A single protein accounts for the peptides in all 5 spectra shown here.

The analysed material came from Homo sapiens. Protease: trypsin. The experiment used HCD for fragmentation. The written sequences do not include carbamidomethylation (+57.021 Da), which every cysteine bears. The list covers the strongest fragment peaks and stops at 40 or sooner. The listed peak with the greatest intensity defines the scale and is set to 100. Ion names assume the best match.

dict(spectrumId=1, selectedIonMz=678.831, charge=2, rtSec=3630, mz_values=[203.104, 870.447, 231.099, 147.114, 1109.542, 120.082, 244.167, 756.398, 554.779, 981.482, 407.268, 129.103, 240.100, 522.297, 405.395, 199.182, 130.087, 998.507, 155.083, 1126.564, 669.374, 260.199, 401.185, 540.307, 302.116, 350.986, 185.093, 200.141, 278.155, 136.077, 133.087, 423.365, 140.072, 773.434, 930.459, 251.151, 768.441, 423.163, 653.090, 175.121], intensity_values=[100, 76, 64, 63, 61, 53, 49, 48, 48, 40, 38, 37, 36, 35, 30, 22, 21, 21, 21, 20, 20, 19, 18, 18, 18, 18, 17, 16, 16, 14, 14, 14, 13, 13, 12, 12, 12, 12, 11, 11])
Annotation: 147.114 (y1), 260.199 (y2), 407.268 (y3), 522.297 (y4), 756.398 (y6), 870.447 (y7), 998.507 (y8), 1126.564 (y9), 231.099 (b2), 129.103 (y1-H2O), 130.087 (y1-NH3), 981.482 (y8-NH3), 1109.542 (y9-NH3), 554.779 (y9-H2O^2), 203.104 (a2), 120.082 (imm. F)
Putative peptide: TEQQNSFDFLK
Confidence: 99%
Not ruled out: nothing close

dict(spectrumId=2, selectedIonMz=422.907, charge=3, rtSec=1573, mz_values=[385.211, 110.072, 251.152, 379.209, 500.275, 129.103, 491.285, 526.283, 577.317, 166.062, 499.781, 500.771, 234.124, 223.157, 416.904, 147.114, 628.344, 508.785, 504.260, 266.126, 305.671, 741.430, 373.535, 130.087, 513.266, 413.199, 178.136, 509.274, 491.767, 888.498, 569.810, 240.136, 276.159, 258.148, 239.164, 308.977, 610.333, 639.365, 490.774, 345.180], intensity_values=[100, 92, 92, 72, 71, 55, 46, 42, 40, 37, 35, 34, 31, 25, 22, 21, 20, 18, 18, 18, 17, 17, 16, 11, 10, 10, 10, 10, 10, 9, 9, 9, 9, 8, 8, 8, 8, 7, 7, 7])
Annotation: 147.114 (y1), 276.159 (y2), 491.285 (y4), 628.344 (y5), 741.430 (y6), 888.498 (y7), 508.785 (y8^2), 577.317 (y9^2), 385.211 (y9^3), 251.152 (b2), 379.209 (b3), 526.283 (b4), 639.365 (b5), 129.103 (y1-H2O), 130.087 (y1-NH3), 258.148 (y2-H2O), 610.333 (y5-H2O), 305.671 (y5-H2O^2), 499.781 (y8-H2O^2), 500.275 (y8-NH3^2), 223.157 (a2), 416.904 (p-H2O^3), 266.126 (internal HQ), 345.180 (internal SKE), 413.199 (internal HQF), 110.072 (imm. H)
Putative peptide: LHQFLHSKEK
Confidence: 99%
Not ruled out: nothing close

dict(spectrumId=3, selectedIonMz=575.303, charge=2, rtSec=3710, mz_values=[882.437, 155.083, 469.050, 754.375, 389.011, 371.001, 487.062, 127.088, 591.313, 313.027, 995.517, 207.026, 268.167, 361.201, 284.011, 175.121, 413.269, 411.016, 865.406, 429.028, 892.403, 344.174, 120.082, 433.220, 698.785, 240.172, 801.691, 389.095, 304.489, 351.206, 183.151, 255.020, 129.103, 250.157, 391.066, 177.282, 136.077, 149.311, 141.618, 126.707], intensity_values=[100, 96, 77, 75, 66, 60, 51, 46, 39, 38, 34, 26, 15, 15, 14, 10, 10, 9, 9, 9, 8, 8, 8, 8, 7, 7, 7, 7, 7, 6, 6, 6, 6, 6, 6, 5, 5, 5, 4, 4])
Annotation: 175.121 (y1), 361.201 (y2), 591.313 (y4), 754.375 (y5), 882.437 (y6), 995.517 (y7), 155.083 (b2), 268.167 (b3), 344.174 (y2-NH3), 865.406 (y6-NH3), 250.157 (b3-H2O), 127.088 (a2), 240.172 (a3), 136.077 (imm. Y)
Putative peptide: GPIQYMVWR
Confidence: 99%
Not ruled out: nothing close

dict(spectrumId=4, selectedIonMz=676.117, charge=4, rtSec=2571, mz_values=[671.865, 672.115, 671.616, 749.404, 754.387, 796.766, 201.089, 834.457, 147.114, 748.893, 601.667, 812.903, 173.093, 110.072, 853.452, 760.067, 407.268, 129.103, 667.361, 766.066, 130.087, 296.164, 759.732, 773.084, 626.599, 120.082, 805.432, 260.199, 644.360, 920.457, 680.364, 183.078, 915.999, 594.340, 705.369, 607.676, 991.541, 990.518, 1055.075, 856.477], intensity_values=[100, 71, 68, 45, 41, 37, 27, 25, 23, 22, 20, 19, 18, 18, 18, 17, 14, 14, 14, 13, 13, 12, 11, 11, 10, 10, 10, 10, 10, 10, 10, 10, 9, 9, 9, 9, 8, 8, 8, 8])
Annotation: 147.114 (y1), 260.199 (y2), 407.268 (y3), 667.361 (y5), 754.387 (y6), 853.452 (y7), 990.518 (y8), 680.364 (y11^2), 748.893 (y12^2), 805.432 (y13^2), 1055.075 (y17^2), 749.404 (y18^3), 773.084 (y19^3), 796.766 (y20^3), 834.457 (y21^3), 201.089 (b2), 671.865 (b12^2), 856.477 (b15^2), 129.103 (y1-H2O), 130.087 (y1-NH3), 183.078 (b2-H2O), 296.164 (b3-H2O), 594.340 (b11-H2O^2), 915.999 (b16-H2O^2), 173.093 (a2), 671.616 (p-H2O^4), 110.072 (imm. H), 120.082 (imm. F)
Putative peptide: EAIAAHKENKLHLQQHVSMEFLK
Confidence: 99%
Not ruled out: nothing close

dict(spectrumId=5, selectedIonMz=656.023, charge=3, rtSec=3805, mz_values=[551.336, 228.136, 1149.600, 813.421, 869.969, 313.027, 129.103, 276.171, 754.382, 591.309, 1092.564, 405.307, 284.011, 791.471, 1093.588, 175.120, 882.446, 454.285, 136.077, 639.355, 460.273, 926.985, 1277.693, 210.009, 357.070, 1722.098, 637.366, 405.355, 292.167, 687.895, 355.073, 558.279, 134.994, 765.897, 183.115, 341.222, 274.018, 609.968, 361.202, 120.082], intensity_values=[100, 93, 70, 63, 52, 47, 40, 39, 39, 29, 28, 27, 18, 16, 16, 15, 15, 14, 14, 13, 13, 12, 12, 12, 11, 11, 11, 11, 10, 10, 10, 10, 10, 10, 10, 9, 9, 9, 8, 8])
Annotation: 175.120 (y1), 361.202 (y2), 460.273 (y3), 591.309 (y4), 754.382 (y5), 882.446 (y6), 1092.564 (y8), 1149.600 (y9), 1277.693 (y10), 639.355 (y10^2), 813.421 (y13^2), 869.969 (y14^2), 926.985 (y15^2), 228.136 (b2), 341.222 (b3), 292.167 (internal YK), 136.077 (imm. Y)
Putative peptide: LNLGQYKGPIQYMVWR
Confidence: 99%
Not ruled out: nothing close

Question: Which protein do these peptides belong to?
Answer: E3 ubiquitin-protein ligase TRIM69 (TRIM69, Q86WT6).

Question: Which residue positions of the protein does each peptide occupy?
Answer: EAIAAHKENKLHLQQHVSMEFLK (187-209), LHQFLHSKEK (210-219), TEQQNSFDFLK (261-271), LNLGQYKGPIQYMVWR (297-312), GPIQYMVWR (304-312).

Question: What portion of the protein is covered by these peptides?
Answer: 60/500 residues (12%).